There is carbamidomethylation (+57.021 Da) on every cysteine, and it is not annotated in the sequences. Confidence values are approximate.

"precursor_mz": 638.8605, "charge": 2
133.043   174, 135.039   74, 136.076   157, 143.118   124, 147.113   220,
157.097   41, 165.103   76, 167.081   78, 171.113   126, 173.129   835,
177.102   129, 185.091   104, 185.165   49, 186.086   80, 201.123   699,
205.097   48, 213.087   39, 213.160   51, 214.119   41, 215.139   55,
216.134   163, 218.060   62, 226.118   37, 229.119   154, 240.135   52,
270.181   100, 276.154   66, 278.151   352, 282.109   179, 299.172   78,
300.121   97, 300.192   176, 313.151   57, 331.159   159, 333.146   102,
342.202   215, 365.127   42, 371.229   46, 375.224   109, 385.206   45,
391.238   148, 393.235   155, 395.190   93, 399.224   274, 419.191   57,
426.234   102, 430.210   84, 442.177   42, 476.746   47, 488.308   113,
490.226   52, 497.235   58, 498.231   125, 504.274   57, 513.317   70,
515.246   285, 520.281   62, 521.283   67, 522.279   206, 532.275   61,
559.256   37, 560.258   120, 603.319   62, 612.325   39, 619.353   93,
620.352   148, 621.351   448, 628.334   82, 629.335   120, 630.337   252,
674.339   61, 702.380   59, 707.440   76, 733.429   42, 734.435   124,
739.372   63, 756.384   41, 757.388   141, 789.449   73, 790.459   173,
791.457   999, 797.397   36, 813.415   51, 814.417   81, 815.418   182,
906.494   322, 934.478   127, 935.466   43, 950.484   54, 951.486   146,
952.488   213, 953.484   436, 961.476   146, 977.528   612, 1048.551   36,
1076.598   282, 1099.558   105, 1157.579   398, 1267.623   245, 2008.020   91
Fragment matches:
mz,ion
147.113,y1
173.129,a2
201.123,b2
276.154,y2
300.192,b3
342.202,int(LVE)
371.229,b4
375.224,y3
399.224,int(LVAD)
419.191,int(DGFV)
488.308,y4
906.494,y8
977.528,y9
1076.598,y10
Suggested sequence: SLVADGFVLVEK 0.99
Chemical formula: C59H97N13O18
Calculated monoisotopic mass: 1275.7075 Da
Precursor mass error: -0.8 ppm
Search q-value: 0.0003
Protein match: Staphylococcal nuclease domain-containing protein 1 (NEMVEDRAFT_v1g183195, A7RXU0)
Residues: 841-852
Taxon: Nematostella vectensis
Observed mass: 1275.706 Da
Residues the ladder does not order: S1-L2, D5-V8

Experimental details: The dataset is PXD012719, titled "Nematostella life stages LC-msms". Species of origin: Nematostella vectensis. Protein digestion was performed with trypsin. Spectra were acquired on Q Exactive. These are deconvoluted peaks, so an ion of higher charge, the precursor included, can appear at its 1+ m/z.